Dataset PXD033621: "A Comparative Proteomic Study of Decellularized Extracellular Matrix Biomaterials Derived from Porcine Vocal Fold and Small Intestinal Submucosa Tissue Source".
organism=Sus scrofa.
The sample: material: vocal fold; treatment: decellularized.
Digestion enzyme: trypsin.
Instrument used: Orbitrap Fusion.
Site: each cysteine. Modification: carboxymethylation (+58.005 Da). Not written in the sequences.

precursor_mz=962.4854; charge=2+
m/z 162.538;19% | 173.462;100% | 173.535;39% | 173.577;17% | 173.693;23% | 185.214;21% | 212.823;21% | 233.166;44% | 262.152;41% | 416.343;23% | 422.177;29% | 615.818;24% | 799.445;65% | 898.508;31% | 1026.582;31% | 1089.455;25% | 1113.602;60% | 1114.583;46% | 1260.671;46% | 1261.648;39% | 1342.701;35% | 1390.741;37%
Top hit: FLCLEFSQVNNPLVSR
Assignment confidence: 0.90
Other candidates: none found
Mods: only the fixed ones | Calculated monoisotopic mass: 1922.9560 Da | Intensity explained: 43% | Cleavages seen: 7 of 15 | Protein match: 2-methoxy-6-polyprenyl-1,4-benzoquinol methylase, mitochondrial (COQ5, F1RJK0) | Residues: 268-283 | Species: Sus scrofa
Fragment annotation:
233.17	a2+
262.15	y2+
422.18	b3+
799.45	y7+
898.51	y8+
1026.58	y9+
1113.60	y10+
1260.67	y11+